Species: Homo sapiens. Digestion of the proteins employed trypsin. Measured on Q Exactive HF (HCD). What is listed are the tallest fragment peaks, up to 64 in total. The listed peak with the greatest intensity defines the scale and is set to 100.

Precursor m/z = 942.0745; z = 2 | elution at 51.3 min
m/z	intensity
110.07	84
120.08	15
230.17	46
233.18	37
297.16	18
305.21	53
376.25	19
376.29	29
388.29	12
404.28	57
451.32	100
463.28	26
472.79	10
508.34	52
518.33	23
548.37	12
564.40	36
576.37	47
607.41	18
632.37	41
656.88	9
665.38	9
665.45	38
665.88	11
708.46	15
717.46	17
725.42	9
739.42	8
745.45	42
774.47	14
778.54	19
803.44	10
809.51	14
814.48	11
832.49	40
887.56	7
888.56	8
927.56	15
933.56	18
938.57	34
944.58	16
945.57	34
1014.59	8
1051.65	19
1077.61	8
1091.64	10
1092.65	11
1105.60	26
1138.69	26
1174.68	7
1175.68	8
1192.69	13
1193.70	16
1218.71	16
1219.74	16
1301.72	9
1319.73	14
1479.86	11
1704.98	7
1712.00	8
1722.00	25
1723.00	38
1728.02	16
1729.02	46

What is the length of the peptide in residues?
It contains 11 residues.

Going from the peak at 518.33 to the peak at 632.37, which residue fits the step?
The spacing comes out at 114.04. That corresponds to asparagine (N), residue mass 114.04.

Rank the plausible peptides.
(+304.21)-VNNLSLC(+57.02)LTLK(+304.21) (strong, 90%)

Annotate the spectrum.
305.21 -> intact tag, 376.29 -> a1, 404.28 -> b1, 451.32 -> y1, 518.33 -> b2, 564.40 -> y2, 632.37 -> b3, 665.45 -> y3, 717.46 -> a4, 745.45 -> b4, 778.54 -> y4, 814.48 -> b5-18, 832.49 -> b5, 927.56 -> b6-18, 933.56 -> p-17^2, 938.57 -> y5, 945.57 -> b6, 1051.65 -> y6, 1077.61 -> a7, 1105.60 -> b7, 1138.69 -> y7, 1301.72 -> b9-18, 1319.73 -> b9, 1479.86 -> y10

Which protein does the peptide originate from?
Microtubule-actin cross-linking factor 1, isoforms 1/2/3/4/5 (MACF1, Q9UPN3), residues 3079 to 3089.

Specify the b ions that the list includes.
b1, b2, b3, b4, b5, b6, b7 and b9.